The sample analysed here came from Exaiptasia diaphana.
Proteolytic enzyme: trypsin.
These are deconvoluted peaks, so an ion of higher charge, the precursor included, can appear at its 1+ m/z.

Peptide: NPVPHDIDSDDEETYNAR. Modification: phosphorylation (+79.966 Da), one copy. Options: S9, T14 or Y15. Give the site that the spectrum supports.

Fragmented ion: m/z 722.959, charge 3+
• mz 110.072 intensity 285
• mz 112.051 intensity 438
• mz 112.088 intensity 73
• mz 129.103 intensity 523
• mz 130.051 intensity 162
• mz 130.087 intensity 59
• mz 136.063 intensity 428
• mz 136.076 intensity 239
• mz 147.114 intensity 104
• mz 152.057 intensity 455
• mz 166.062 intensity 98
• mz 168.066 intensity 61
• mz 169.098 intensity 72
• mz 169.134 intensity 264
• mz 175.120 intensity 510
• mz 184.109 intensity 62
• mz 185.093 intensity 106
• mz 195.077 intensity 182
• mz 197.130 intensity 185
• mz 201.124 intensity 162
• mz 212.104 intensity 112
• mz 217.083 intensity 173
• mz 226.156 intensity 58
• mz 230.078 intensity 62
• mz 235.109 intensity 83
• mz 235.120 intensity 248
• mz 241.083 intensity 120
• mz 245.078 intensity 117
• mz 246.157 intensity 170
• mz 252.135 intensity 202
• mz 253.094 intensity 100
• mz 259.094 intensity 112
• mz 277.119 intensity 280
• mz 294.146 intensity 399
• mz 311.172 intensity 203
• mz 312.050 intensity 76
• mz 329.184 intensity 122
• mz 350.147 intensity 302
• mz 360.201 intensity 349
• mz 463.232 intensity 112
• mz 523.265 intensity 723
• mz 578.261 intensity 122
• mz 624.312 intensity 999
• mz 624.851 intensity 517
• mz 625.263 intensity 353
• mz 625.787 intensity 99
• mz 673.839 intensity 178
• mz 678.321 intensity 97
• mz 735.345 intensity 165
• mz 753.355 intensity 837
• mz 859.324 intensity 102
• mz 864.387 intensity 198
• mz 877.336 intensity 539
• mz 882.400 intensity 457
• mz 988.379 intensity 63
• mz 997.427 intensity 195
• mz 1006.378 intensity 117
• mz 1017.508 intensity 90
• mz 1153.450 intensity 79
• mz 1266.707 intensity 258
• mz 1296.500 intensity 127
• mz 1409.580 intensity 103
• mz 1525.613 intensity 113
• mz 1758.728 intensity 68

Take y5+ at 624.312, y6+ at 753.355 and y7+ at 882.400: this evidence fits S9 and not T14. Compatible with y4+ at 523.265, y5+ at 624.312 and y6+ at 753.355: S9. Not compatible: Y15. The modification is assigned to S9: NPVPHDIDS[Phospho]DDEETYNAR.

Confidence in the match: almost certain, 99%
Ions assigned:
mz,ion
175.120,y1+
246.157,y2+
360.201,y3+
523.265,y4+
624.312,y5+
753.355,y6+
882.400,y7+
997.427,y8+
212.104,b2+
311.172,b3+
735.345,y6-H2O+
864.387,y7-H2O+
1296.500,y11-H3PO4+
1409.580,y12-H3PO4+
1758.728,y15-H3PO4+
195.077,b2-NH3+
294.146,b3-NH3+
184.109,a2+
169.134,int(PV-CO)
197.130,int(PV)
217.083,int(DE-CO)
235.120,int(PH)
241.083,int(EE-H2O)
245.078,int(DE)
253.094,int(HD)
259.094,int(EE)
350.147,int(PHD)
463.232,int(PHDI)
578.261,int(PHDID)
110.072,immonium H
112.088,immonium R-NH3
136.076,immonium Y